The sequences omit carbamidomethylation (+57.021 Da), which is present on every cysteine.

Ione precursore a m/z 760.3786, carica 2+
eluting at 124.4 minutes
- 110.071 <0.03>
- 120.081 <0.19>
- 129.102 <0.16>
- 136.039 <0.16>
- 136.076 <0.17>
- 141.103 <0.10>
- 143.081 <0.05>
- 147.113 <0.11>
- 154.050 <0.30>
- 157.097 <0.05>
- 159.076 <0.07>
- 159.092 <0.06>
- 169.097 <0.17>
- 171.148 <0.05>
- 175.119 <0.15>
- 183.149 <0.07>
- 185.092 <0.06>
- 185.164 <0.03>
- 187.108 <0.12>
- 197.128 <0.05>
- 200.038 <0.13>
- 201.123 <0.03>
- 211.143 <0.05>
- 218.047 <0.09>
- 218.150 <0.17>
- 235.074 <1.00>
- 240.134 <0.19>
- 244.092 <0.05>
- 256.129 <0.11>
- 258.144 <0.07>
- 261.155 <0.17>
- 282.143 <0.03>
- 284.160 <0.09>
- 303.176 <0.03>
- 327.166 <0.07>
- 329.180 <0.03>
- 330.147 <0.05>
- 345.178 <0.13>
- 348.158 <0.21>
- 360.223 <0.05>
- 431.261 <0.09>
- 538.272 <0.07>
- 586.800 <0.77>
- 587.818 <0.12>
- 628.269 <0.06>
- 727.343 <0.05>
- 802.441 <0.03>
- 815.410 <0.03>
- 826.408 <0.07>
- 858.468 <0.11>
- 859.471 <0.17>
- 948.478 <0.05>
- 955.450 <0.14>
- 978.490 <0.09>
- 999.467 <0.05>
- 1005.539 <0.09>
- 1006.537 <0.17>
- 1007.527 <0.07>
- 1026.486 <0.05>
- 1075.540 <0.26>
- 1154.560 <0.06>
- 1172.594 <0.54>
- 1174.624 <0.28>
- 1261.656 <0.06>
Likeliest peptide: SM[+15.9949]LPPGNFDVVEAK
How sure: very likely, 90%
Other candidates: none found
Modifications: oxidation on M2; Chemical formula: C67H106N16O22S; Calculated mass: 1518.7388 Da; Bond coverage: 6 of 13; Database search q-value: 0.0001
Peaks accounted for:
- 110.071 <0.03> n/a
- 120.081 <0.19> F immonium
- 129.102 <0.16> y1-H2O
- 136.039 <0.16> n/a
- 136.076 <0.17> n/a
- 141.103 <0.10> n/a
- 143.081 <0.05> n/a
- 147.113 <0.11> y1
- 154.050 <0.30> n/a
- 157.097 <0.05> n/a
- 159.076 <0.07> n/a
- 159.092 <0.06> n/a
- 169.097 <0.17> n/a
- 171.148 <0.05> n/a
- 175.119 <0.15> n/a
- 183.149 <0.07> internal-LP-CO
- 185.092 <0.06> n/a
- 185.164 <0.03> n/a
- 187.108 <0.12> n/a
- 197.128 <0.05> n/a
- 200.038 <0.13> n/a
- 201.123 <0.03> y2-NH3
- 211.143 <0.05> internal-LP
- 218.047 <0.09> n/a
- 218.150 <0.17> y2
- 235.074 <1.00> b2
- 240.134 <0.19> n/a
- 244.092 <0.05> n/a
- 256.129 <0.11> n/a
- 258.144 <0.07> n/a
- 261.155 <0.17> n/a
- 282.143 <0.03> n/a
- 284.160 <0.09> b3-CH4SO
- 303.176 <0.03> n/a
- 327.166 <0.07> n/a
- 329.180 <0.03> y3-H2O
- 330.147 <0.05> b3-H2O
- 345.178 <0.13> n/a
- 348.158 <0.21> b3
- 360.223 <0.05> n/a
- 431.261 <0.09> n/a
- 538.272 <0.07> y10++
- 586.800 <0.77> y11++
- 587.818 <0.12> n/a
- 628.269 <0.06> internal-PPGNFD
- 727.343 <0.05> n/a
- 802.441 <0.03> n/a
- 815.410 <0.03> n/a
- 826.408 <0.07> n/a
- 858.468 <0.11> n/a
- 859.471 <0.17> n/a
- 948.478 <0.05> n/a
- 955.450 <0.14> n/a
- 978.490 <0.09> y9
- 999.467 <0.05> n/a
- 1005.539 <0.09> n/a
- 1006.537 <0.17> n/a
- 1007.527 <0.07> n/a
- 1026.486 <0.05> n/a
- 1075.540 <0.26> y10
- 1154.560 <0.06> n/a
- 1172.594 <0.54> y11
- 1174.624 <0.28> n/a
- 1261.656 <0.06> n/a

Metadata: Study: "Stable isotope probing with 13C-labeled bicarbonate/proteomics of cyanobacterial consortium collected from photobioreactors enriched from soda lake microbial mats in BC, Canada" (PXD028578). Stable isotope probing with 13C-bicarbonate combined with metaproteomics was used to follow carbon transfer from the cyanobacterium Candidatus Phormidium alkaliphilum to heterotrophic members of an alkaliphilic soda-lake consortium. Cultures from a stirred photobioreactor received 2% 13C bicarbonate under a 16:8 h light:dark cycle. Samples were taken initially and at the end of each day and night over two days. Sample conditions: organism: cyanobacterial consortium (Candidatus Phormidium alkaliphilum with heterotrophic bacteria); material: cell pellet; treatment: 13C-bicarbonate (2% 13C); setting: stirred photobioreactor, 16:8 h light:dark. The digestion used trypsin. Fragment spectra were generated by HCD and measured on Q Exactive.